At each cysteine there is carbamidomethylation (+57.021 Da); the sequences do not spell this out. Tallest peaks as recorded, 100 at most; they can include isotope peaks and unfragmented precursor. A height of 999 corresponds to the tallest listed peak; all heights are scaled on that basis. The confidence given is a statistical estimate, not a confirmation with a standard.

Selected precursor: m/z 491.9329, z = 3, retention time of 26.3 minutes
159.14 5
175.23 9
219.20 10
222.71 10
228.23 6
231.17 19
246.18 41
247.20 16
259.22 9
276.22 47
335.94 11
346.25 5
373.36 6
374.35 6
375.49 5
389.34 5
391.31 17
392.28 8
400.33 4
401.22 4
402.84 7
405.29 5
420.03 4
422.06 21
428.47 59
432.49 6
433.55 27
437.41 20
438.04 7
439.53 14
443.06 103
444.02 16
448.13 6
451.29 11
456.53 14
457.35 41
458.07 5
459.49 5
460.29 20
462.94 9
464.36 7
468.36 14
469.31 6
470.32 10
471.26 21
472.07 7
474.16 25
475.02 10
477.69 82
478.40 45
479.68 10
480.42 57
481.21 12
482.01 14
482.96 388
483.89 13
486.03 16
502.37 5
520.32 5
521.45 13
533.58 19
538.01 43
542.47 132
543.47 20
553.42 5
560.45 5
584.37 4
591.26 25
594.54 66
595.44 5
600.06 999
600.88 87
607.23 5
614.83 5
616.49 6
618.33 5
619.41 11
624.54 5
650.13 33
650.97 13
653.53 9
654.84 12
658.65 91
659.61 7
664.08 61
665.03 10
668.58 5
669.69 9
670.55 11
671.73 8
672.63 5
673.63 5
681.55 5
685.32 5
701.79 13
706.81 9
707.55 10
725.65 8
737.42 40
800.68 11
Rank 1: FKDEVGQPELRR
How sure: almost certain
Close rivals: none found
Mods: none | Formula: C64H104N20O20 | Mass error: +2.2 ppm | Share of listed intensity explained: 46% | Bond coverage: 5 of 11 | Precursor neutral mass: 1472.777 Da
Peak identities:
276.22,b2
428.47,y7^2
443.06,y11^3 or b8-NH3^2
477.69,y8^2
542.47,y9^2
600.06,y10^2
664.08,y11^2

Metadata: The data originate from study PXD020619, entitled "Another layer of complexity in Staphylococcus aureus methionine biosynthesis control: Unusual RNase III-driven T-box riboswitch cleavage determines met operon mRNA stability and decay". Organism of origin: Staphylococcus aureus subsp. aureus str. Newman. Digestion of the proteins employed trypsin. Acquired with CID fragmentation. Fragments were measured at unit resolution, so match them within 0.5 m/z.